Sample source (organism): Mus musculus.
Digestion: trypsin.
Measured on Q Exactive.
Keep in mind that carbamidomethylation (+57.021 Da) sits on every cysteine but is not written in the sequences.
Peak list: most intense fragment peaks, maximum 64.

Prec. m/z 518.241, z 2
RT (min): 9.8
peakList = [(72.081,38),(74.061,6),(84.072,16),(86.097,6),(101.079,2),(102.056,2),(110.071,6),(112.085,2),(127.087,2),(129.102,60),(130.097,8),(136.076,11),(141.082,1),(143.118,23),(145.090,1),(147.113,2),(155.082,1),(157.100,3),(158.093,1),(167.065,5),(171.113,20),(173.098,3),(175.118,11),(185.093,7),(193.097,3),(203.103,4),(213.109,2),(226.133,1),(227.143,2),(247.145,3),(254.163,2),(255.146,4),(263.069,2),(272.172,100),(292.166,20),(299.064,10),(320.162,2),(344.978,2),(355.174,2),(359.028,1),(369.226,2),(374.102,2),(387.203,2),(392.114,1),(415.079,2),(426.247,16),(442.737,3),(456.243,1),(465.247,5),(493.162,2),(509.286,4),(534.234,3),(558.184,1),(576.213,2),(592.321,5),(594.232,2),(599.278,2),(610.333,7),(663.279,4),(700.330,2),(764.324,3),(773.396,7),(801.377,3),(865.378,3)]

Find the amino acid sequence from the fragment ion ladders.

Charge 2+ and m/z 518.241 put the neutral mass of the precursor at 1034.467 Da.

y series from the C-terminal end, starting value H2O + H+ (19.018):
y1 175.118: +156.100 = R
y2 272.172: +97.054 = P
y3 387.203: +115.031 = D
y4 534.234: +147.031 = M(+15.99)
y5 663.279: +129.045 = E
y7 865.378: +202.099 = a gap consistent with T + T
Delta mass, final y ion to intact peptide (MH+): 170.10 = a gap that fits A + V, or G + L/I (order open)

The b series goes from the N-terminus, and its starting value is a proton (1.007):
b2 171.113: +170.106 = a gap that fits A + V, or G + L/I (order open)
b 764.324: +593.211 = an unassigned stretch
What remains between the final b ion and the whole peptide (MH+, less water)? 253.14 = a gap that fits P + R (order open)

These steps get as far as [170.106][202.099]EM(ox)DPR, leaving the gaps open.

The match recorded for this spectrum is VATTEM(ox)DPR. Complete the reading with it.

170.106 = VA (calculated 170.106)
202.099 = TT (calculated 202.095)
Total: 1034.470 Da calculated, 1034.467 Da from the precursor.

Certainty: 99%
Peak identities: y(2) (272.17) | immonium V (72.08) | a(2) (143.12) | b(2) (171.11) | y(1) (175.12) | int. TT-H2O (185.09) | immonium T (74.06) | y(2)-NH3 (255.15) | y(5) (663.28) | int. TT (203.10) | b(7) (764.32) | y(7) (865.38) | y(7)-CH4SO (801.38) | y(4) (534.23) | int. TEM(ox)D (493.16) | int. EM(ox)D-H2O (374.10) | y(3) (387.20) | y(5)-CH4SO (599.28) | int. M(ox)D (263.07) | y(2)-H2O (254.16) | y(6)-CH4SO (700.33) | immonium E (102.06) | int. EM(ox)D (392.11) | y(1)-NH3 (158.09)